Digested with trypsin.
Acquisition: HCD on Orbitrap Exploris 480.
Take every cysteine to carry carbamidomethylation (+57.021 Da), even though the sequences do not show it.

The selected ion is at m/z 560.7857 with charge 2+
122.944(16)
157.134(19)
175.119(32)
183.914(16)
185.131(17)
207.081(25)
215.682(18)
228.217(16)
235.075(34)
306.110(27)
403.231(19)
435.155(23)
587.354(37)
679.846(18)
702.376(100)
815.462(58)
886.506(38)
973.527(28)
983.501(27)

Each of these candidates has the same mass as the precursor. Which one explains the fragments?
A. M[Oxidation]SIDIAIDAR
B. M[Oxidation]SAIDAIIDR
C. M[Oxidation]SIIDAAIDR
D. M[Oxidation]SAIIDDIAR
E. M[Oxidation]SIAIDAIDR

M[Oxidation]SAIDAIIDR (B). Count of matched b and y ions: 4 for A, 9 for B, 5 for C, 7 for D and 6 for E.

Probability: 99%
Assignments:
y1	175.119
y3	403.231
y5	587.354
y6	702.376
y7	815.462
y8	886.506
y9	973.527
b2	235.075
b3	306.110
a2	207.081